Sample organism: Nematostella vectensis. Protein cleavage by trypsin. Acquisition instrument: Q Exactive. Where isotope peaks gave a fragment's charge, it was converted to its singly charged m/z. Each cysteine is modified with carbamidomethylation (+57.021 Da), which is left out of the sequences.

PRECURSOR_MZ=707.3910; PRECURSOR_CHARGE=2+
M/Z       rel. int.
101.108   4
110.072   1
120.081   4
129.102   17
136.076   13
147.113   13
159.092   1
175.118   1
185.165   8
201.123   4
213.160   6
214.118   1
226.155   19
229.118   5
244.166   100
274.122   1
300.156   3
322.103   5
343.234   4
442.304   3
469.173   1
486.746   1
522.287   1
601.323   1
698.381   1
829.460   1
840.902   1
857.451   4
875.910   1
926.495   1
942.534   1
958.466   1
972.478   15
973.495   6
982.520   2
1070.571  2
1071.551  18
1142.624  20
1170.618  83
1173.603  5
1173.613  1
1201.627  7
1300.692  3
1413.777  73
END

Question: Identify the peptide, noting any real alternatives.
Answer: IVMELRDDVVPK (very high)

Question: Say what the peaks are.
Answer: 101.108 K immonium | 129.102 y1-H2O | 147.113 y1 | 185.165 a2 | 213.160 b2 | 226.155 y2-H2O | 244.166 y2 | 343.234 y3 | 442.304 y4 | 486.746 b8²⁺ | 601.323 y10²⁺ | 698.381 parent-H2O²⁺ | 829.460 a7 | 857.451 b7 | 972.478 b8 | 1070.571 y9 | 1071.551 b9 | 1142.624 a10 | 1170.618 b10 | 1201.627 y10 | 1300.692 y11 | 1413.777 parent

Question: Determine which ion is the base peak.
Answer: The annotation at m/z 244.166 is y2, which stands for the last 2 residues (PK), charge 1+.

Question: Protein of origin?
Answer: Peptidyl-prolyl cis-trans isomerase (NEMVEDRAFT_v1g237586, A7SXN2), residues 19 to 30.